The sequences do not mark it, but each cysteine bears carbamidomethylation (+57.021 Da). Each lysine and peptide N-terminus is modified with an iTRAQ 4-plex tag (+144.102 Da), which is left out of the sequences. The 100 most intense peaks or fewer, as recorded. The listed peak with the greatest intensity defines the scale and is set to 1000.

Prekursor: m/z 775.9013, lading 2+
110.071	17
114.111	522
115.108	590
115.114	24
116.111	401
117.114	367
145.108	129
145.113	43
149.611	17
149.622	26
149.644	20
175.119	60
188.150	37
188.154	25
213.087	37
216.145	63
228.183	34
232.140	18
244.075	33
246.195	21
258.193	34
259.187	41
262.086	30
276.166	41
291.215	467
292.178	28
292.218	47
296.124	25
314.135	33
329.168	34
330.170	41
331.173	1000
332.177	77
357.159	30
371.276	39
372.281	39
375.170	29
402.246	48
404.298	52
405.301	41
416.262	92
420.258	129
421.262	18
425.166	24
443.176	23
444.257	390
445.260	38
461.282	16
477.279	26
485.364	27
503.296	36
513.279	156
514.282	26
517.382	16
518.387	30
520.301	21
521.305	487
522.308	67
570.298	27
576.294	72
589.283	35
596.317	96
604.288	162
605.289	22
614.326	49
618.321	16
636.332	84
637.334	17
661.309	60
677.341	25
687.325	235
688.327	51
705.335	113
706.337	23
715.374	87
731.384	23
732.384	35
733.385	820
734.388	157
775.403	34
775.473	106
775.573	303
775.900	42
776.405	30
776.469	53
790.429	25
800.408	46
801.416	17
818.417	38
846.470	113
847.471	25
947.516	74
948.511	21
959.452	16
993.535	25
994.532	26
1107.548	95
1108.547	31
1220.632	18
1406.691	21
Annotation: 291.215 = y1 | 420.258 = y2 | 521.305 = y3 | 636.332 = y4 | 733.385 = y5 | 846.470 = y6 | 947.516 = y7 | 1107.548 = y8 | 1220.632 = y9 | 216.145 = b1 | 331.173 = b2 | 444.257 = b3 | 604.288 = b4 | 705.335 = b5 | 818.417 = b6 | 402.246 = y2-H2O | 503.296 = y3-H2O | 618.321 = y4-H2O | 715.374 = y5-H2O | 687.325 = b5-H2O | 800.408 = b6-H2O | 188.150 = a1 | 416.262 = a3 | 576.294 = a4 | 677.341 = a5 | 790.429 = a6 | 775.900 = prec 2+ | 213.087 = internal-PD | 244.075 = internal-CT-H2O | 262.086 = internal-CT | 296.124 = internal-PDT-H2O | 314.135 = internal-PDT | 357.159 = internal-ICT-H2O | 375.170 = internal-ICT | 443.176 = internal-PDTE | 145.108 = intact tag | 114.111 = tag reporter | 115.108 = tag reporter | 115.114 = tag reporter | 116.111 = tag reporter | 117.114 = tag reporter | 292.218 = y1 M+1 | 332.177 = b2 M+1 | 421.262 = y2 M+1 | 445.260 = b3 M+1 | 522.308 = y3 M+1 | 605.289 = b4 M+1 | 637.334 = y4 M+1 | 688.327 = b5-H2O M+1 | 706.337 = b5 M+1 | 734.388 = y5 M+1 | 776.405 = prec 2+ M+1 | 801.416 = b6-H2O M+1 | 847.471 = y6 M+1 | 948.511 = y7 M+1 | 1108.547 = y8 M+1
Proposed peptide: ADICTLPDTEK
Confidence in the match: near certain
Molecular formula: C60[13C]6H111N15[15N]2O23S | Calculated monoisotopic mass: 1549.7901 Da | Mass error: -1.4 ppm | Intensity explained: 80% | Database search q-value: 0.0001 | From protein: Albumin (ALB, P02769) | Position in protein: 534-544 | Species: Bos taurus | Specificity: one end was not made by the enzyme | Order not shown by the fragments: none

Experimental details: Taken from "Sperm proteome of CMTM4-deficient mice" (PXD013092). This sample is of Mus musculus origin. Conditions of this sample: material: sperm; itraq mix: Cmtm4 knockout and wild type. The protease here was trypsin. What were the spectra measured on? Q Exactive.